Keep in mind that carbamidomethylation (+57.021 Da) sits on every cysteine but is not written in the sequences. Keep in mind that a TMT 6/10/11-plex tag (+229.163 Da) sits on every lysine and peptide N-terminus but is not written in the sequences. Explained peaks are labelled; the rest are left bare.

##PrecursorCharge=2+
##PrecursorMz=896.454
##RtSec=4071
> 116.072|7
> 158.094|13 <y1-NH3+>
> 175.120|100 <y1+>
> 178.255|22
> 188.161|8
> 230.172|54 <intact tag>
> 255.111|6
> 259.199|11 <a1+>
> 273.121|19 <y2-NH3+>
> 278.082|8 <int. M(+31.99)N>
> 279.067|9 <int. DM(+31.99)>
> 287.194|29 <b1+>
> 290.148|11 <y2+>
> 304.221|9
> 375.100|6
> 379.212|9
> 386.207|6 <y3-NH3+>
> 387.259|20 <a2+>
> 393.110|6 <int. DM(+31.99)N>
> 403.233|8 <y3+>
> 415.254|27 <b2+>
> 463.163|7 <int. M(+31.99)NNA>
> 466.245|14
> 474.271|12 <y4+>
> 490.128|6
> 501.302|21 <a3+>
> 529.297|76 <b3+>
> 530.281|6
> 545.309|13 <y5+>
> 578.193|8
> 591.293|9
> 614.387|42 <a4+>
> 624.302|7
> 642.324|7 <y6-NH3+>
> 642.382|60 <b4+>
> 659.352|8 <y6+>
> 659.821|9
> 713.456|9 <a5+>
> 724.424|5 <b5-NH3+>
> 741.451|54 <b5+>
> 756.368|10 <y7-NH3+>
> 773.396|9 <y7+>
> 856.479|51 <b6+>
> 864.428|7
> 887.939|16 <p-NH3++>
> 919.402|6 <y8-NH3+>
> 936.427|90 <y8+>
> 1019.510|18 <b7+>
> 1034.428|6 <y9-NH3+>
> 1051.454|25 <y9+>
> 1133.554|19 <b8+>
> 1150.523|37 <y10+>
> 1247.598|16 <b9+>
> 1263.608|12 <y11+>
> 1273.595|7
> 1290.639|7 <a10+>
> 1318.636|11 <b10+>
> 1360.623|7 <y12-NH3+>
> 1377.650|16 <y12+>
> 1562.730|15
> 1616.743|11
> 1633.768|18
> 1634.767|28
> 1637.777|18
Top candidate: GQNIVDM(+31.99)NNAAIDR
Reliability: highly likely, 90%
Competing matches: -
Mods: dioxidation on M7 | Elemental formula: C69[13C]4H123N22[15N]O27S | Calculated monoisotopic mass: 1790.8784 Da | Backbone bonds with an ion: 13 of 13 | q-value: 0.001 | Protein match: Pyruvate:ferredoxin oxidoreductase (Dhaf_0054, B8FY18) | Measured neutral mass: 1790.893 Da | Order not fixed by the main ion series: none

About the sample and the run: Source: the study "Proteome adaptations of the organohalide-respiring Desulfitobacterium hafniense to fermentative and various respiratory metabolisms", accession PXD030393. Sample origin: Desulfitobacterium hafniense DCB-2. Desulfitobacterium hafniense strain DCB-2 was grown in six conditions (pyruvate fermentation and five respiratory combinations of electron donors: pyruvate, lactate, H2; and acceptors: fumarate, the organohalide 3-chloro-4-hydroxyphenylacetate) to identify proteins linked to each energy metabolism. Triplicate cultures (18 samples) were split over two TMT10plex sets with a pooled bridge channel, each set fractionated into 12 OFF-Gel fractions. Recorded for this sample: strain: DCB-2; material: cells; extract: OFF-Gel peptide fraction; fraction: 01. Proteins were cut into peptides with trypsin. Acquired on Orbitrap Fusion Lumos with HCD.